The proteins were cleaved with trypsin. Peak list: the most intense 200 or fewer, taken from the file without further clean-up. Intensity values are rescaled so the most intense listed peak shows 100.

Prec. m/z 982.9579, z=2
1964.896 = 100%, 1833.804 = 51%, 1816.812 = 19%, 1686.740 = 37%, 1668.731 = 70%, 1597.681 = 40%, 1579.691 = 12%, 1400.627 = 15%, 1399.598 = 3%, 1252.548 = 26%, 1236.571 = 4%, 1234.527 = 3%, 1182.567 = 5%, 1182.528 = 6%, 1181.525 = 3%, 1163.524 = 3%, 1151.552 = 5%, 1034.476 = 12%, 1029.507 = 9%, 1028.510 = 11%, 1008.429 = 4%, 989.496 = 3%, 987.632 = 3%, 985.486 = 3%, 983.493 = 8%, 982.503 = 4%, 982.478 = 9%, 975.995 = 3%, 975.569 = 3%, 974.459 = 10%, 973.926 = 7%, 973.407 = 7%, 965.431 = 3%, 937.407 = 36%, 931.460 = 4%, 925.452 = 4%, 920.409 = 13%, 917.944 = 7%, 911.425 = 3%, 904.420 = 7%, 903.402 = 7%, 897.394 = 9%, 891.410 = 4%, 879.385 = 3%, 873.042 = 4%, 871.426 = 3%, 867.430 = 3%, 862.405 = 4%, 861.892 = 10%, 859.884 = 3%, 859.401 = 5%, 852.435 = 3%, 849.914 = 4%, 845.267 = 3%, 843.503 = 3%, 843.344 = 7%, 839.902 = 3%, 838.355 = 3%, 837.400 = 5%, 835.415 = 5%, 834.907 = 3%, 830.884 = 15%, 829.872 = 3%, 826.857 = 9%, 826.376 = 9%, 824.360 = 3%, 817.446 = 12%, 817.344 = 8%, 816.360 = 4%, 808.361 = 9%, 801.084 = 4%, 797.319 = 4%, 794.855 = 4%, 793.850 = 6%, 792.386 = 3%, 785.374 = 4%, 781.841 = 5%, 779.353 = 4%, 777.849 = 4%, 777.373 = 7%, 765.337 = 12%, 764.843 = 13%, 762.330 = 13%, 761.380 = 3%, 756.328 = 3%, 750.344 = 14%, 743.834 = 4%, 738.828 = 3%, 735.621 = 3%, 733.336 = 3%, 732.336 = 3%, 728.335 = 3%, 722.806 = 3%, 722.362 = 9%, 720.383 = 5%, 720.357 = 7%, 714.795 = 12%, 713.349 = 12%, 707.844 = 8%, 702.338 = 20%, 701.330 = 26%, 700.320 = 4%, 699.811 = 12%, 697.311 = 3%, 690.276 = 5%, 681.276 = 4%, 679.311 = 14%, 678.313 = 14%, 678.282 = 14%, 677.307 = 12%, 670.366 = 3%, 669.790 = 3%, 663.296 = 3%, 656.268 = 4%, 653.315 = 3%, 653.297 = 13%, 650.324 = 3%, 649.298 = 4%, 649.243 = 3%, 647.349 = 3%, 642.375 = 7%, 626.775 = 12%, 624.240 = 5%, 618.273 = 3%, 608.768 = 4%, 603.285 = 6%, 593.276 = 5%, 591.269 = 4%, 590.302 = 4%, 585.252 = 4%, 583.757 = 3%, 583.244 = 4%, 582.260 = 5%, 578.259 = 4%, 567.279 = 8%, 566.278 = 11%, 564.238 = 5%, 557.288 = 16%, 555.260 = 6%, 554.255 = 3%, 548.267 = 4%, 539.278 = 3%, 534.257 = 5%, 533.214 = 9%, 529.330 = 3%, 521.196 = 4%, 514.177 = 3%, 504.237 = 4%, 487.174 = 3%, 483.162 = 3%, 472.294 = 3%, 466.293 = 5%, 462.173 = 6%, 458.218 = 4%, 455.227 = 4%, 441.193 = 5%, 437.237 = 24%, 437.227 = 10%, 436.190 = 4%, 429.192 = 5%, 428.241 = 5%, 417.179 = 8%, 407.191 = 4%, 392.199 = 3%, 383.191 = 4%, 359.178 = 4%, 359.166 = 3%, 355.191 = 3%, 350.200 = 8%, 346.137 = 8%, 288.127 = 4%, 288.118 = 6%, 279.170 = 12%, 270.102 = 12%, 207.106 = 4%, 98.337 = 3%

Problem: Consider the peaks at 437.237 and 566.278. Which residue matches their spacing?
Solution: Delta = 129.041; match: glutamate (E) (residue mass 129.043).

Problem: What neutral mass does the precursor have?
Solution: Using (m/z − 1.00728) × 2, the mass is 1963.901 Da.

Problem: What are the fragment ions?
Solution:
y2 279.17
y3 350.20
y4 437.24
y5 566.28
y6 713.35
y8 931.46
y9 1028.51
y14^2+ 826.38
y15^2+ 861.89
b4 429.19
b5 557.29
b6 720.36
b7 777.37
b8 937.41
b9 1034.48
b10 1181.53
b10^2+ 591.27
b11 1252.55
b11^2+ 626.78
b13^2+ 764.84
b14^2+ 808.36
b15 1686.74
b16 1833.80
y5-18 548.27
b5-18 539.28
b10-18 1163.52
b10-18^2+ 582.26
b11-17^2+ 618.27
b13-17^2+ 756.33
b14-18 1597.68
b15-18 1668.73
b16-17 1816.81
prec-17^2+ 974.46
prec 1964.90
internal ESA 288.12
internal DKY 407.19
internal PFAFES 679.31
y5 isotope 567.28
y9 isotope 1029.51

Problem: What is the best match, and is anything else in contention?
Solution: ELADKYGC[+57.0215]PFAFESAFI (confidence 99%)

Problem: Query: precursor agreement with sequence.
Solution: The m/z should be 982.9586 in theory, so the error is -0.7 ppm.

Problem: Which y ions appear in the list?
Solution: y2, y3, y4, y5, y6, y8, y9, y14 and y15.

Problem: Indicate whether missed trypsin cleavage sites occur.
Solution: The enzyme failed to cut after K5, giving a count of 1.